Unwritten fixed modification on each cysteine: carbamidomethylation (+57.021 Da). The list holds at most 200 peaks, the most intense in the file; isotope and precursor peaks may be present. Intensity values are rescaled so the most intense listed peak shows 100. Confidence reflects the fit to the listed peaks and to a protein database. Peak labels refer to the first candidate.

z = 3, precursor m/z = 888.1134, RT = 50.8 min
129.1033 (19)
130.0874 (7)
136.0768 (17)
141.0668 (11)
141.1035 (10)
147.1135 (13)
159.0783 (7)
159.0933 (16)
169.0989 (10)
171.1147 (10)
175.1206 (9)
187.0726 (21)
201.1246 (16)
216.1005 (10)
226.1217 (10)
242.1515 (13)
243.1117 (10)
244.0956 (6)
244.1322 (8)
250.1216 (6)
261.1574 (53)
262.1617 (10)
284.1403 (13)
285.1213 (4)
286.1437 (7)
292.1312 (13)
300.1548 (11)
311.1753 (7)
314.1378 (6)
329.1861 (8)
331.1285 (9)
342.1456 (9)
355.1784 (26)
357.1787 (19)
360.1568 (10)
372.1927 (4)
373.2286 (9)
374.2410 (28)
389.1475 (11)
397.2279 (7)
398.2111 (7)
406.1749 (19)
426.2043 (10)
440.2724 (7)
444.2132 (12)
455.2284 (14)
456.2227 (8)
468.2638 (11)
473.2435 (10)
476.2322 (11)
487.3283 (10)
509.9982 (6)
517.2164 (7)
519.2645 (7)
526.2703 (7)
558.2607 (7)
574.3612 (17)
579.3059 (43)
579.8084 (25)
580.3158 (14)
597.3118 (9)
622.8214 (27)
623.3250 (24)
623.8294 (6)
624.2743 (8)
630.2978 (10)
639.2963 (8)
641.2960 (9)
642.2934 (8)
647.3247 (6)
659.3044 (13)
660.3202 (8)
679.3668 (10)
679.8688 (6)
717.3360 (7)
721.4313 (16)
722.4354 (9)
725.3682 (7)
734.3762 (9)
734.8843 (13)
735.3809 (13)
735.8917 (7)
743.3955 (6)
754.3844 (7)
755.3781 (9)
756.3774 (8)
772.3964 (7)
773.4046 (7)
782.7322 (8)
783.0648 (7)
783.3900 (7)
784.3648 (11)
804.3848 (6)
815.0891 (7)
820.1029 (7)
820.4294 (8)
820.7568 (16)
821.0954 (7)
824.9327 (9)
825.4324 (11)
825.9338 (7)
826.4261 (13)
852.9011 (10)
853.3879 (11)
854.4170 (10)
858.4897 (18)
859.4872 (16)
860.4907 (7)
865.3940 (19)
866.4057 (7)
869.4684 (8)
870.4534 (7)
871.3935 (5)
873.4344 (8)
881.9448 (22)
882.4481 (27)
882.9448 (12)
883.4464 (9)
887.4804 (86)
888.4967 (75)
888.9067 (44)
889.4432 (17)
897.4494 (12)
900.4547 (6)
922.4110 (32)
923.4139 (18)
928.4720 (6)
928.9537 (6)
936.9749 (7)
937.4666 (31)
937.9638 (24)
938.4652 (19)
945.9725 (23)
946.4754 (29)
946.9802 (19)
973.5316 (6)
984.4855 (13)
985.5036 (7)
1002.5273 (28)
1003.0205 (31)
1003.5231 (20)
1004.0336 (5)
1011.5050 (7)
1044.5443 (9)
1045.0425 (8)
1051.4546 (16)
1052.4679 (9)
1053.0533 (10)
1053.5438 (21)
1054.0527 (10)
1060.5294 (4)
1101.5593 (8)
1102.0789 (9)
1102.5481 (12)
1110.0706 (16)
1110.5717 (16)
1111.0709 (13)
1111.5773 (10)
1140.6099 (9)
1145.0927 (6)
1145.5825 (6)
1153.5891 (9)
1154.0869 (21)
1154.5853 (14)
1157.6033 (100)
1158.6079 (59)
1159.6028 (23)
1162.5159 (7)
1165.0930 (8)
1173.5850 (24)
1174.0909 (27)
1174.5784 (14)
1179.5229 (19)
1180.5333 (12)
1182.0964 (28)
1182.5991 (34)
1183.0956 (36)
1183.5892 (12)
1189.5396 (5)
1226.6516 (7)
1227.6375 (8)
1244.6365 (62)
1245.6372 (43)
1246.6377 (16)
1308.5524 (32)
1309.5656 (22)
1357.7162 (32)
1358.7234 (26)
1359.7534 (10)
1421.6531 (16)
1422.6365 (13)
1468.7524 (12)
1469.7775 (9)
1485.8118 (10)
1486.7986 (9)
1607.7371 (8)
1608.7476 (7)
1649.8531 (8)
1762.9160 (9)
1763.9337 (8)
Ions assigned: 129.1033 (y1-H2O) | 130.0874 (y1-NH3) | 136.0768 (imm Y) | 147.1135 (y1) | 159.0783 (a2) | 171.1147 (internal IG) | 187.0726 (b2) | 201.1246 (internal LS) | 216.1005 (internal NT) | 242.1515 (internal LQ) | 243.1117 (internal QN) | 244.1322 (y2-NH3) | 261.1574 (y2) | 262.1617 (y2 iso1) | 286.1437 (internal DIG) | 292.1312 (internal YQ) | 300.1548 (b3) | 329.1861 (a4) | 357.1787 (b4) | 360.1568 (internal GSNT) | 372.1927 (internal IGSN) | 374.2410 (y3) | 406.1749 (internal QNY) | 426.2043 (b5-H2O) | 444.2132 (b5) | 487.3283 (y4) | 558.2607 (b6) | 574.3612 (y5) | 579.3059 (y10++) | 579.8084 (y10++ iso1) | 622.8214 (y11++) | 623.3250 (y11++ iso1) | 623.8294 (y11++ iso2) | 641.2960 (b7-H2O) | 659.3044 (b7) | 679.3668 (y12++) | 679.8688 (y12++ iso1) | 721.4313 (y6) | 722.4354 (y6 iso1) | 734.8843 (y13-NH3++) | 735.3809 (y13-NH3++ iso1) | 743.3955 (y13++) | 754.3844 (b8-H2O) | 772.3964 (b8) | 824.9327 (y14++) | 825.4324 (y14++ iso1) | 825.9338 (y14++ iso2) | 858.4897 (y7) | 859.4872 (y7 iso1) | 860.4907 (y7 iso2) | 873.4344 (y15-NH3++) | 881.9448 (y15++) | 882.4481 (prec-NH3+++) | 900.4547 (b9) | 936.9749 (y16-H2O++) | 937.4666 (y16-NH3++) | 937.9638 (y16-NH3++ iso1) | 938.4652 (y16-NH3++ iso2) | 945.9725 (y16++) | 946.4754 (y16++ iso1) | 946.9802 (y16++ iso2) | 973.5316 (y8) | 1002.5273 (y17++) | 1003.0205 (y17++ iso1) | 1003.5231 (y17++ iso2) | 1004.0336 (y17++ iso3) | 1044.5443 (y18-NH3++) | 1045.0425 (y18-NH3++ iso1) | 1053.0533 (y18++) | 1101.5593 (y19-NH3++) | 1110.0706 (y19++) | 1110.5717 (y19++ iso1) | 1111.0709 (y19++ iso2) | 1111.5773 (y19++ iso3) | 1153.5891 (y20++) | 1154.0869 (y20++ iso1) | 1154.5853 (y20++ iso2) | 1157.6033 (y10) | 1158.6079 (y10 iso1) | 1159.6028 (y10 iso2) | 1173.5850 (y21-NH3++) | 1174.0909 (y21-NH3++ iso1) | 1182.0964 (y21++) | 1182.5991 (y21++ iso1) | 1183.0956 (y21++ iso2) | 1183.5892 (y21++ iso3) | 1244.6365 (y11) | 1245.6372 (y11 iso1) | 1246.6377 (y11 iso2) | 1357.7162 (y12) | 1358.7234 (y12 iso1) | 1468.7524 (y13-NH3)
Suggested sequence: ADIGSNTLQNYQLSPSDHFSLINK
How sure: very strong
Chemical formula: C116H180N32O40
Monoisotopic mass: 2661.3035 Da
Precursor error: +5.6 ppm
Explained intensity: 57%
Protein: Protocadherin gamma-B4 (PCDHGB4, Q9UN71)
Residues: 160-183
Taxon: Homo sapiens
Observed mass: 2661.318 Da
Order taken from the database: A1-D2, P15-S16

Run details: The biological source of the sample is Homo sapiens. Frag. method: HCD.